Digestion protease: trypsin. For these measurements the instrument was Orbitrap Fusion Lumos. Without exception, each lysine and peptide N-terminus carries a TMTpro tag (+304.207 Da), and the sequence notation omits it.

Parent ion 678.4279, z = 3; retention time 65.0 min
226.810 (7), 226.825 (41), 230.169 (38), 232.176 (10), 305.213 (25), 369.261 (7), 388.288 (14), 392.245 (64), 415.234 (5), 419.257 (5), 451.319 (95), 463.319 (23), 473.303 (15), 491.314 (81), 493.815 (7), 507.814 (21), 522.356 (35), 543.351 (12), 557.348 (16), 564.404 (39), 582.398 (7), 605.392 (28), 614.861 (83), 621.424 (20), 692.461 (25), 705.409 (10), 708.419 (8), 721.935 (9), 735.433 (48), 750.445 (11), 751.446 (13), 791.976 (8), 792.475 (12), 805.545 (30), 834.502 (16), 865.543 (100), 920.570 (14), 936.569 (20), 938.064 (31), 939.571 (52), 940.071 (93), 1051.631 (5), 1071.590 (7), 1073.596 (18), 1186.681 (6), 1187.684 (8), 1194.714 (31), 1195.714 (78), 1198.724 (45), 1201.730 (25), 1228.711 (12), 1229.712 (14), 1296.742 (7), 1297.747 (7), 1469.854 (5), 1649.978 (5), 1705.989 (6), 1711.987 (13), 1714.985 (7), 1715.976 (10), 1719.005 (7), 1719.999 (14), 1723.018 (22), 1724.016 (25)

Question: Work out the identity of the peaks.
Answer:
  451.32 y1
  564.40 y2
  692.46 y3
  805.55 y4
  920.57 y5
  1296.74 y8
  369.26 b1 2+
  507.81 b3 2+
  557.35 b4 2+
  1228.71 b5
  614.86 b5 2+
  1469.85 b7
  735.43 b7 2+
  791.98 b8 2+
  305.21 tag ion
  792.48 b8 2+ iso1
  1229.71 b5 iso1
  1297.75 y8 iso1

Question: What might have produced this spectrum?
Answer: KYNVDIQIK
Estimated confidence: good, 90%

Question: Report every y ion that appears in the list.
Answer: y1, y2, y3, y4, y5 and y8.

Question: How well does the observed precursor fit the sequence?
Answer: Calculated m/z: 678.4240; error: +5.7 ppm.

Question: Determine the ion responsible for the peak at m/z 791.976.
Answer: The peak at m/z 791.976 is the ion b8 2+, which here means the first 8 residues (KYNVDIQI), charge 2+.

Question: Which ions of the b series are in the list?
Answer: b1, b3, b4, b5, b7 and b8.